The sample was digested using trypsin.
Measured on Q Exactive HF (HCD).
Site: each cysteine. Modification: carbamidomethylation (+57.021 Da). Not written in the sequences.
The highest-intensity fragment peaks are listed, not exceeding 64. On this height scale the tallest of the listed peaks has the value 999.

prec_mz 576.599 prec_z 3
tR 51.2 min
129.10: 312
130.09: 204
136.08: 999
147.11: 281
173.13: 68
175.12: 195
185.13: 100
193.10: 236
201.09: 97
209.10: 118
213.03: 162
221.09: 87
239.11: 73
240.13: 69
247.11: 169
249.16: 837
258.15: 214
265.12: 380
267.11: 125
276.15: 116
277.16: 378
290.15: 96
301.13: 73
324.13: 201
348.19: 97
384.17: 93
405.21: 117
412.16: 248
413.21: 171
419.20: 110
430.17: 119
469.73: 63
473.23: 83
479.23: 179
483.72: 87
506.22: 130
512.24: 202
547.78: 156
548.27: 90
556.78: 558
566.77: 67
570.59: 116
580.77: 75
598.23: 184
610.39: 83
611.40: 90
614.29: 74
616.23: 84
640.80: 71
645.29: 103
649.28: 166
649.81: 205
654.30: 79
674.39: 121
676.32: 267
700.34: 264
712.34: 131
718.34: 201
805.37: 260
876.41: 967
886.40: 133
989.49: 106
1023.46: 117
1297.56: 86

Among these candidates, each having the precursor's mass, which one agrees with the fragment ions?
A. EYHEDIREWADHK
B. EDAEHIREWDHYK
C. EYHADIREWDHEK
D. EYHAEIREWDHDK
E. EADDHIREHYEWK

C, namely EYHADIREWDHEK. Count the b and y ions that match: 4 for A, 1 for B, 9 for C, 5 for D and 3 for E.

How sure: 99%
Assignments: y1-H2O (129.10), y1-NH3 (130.09), Y immonium (136.08), y1 (147.11), y2-H2O (258.15), a2 (265.12), y2 (276.15), int. HAD (324.13), b3-H2O (412.16), y3 (413.21), b3 (430.17), y11^3 (479.23), y8-H2O^2 (547.78), y8-NH3^2 (548.27), y8^2 (556.78), precursor-H2O^3 (570.59), b5-H2O (598.23), y9^2 (614.29), b5 (616.23), y10-H2O^2 (640.80), b10-H2O^2 (649.28), y10^2 (649.81), y11^2 (718.34), b10-H2O (1297.56)